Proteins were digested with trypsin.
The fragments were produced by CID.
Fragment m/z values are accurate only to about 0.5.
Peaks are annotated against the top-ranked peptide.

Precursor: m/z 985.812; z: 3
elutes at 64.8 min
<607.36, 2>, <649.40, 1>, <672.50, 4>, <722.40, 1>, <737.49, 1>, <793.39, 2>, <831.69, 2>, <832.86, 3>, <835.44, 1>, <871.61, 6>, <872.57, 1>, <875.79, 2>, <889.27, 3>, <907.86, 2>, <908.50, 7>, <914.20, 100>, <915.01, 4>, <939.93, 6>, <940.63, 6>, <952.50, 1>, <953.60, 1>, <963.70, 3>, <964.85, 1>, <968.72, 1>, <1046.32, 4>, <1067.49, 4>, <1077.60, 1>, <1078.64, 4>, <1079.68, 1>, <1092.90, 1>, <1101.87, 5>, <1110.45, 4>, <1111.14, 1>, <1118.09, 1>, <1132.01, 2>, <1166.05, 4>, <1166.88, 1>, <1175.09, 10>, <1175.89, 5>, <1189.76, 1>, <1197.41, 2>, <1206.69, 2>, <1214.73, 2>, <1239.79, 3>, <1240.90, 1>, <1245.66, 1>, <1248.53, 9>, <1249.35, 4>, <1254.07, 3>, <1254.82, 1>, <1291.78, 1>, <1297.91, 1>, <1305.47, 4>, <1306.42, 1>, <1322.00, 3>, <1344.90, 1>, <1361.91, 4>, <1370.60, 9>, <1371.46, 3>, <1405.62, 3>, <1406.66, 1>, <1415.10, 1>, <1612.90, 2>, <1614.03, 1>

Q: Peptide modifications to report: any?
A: The answer is no.

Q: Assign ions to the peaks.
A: 607.36 = y5, 672.50 = y11^2, 871.61 = y15^2, 914.20 = y23^3, 1046.32 = y18^2, 1078.64 = y9, 1079.68 = y9+i, 1206.69 = y10, 1248.53 = y21^2, 1322.00 = y22^2, 1370.60 = b12, 1371.46 = b12+i

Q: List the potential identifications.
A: TDPFFEQLVHGVLEHQDQLDEMISK, 0.99

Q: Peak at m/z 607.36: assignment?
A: The ion y5 gives the peak at m/z 607.36; it corresponds to the last 5 residues (EMISK), charge 1+.

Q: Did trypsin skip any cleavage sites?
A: Zero missed sites.

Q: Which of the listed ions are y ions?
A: y5, y9, y10, y11, y15, y18, y21, y22 and y23.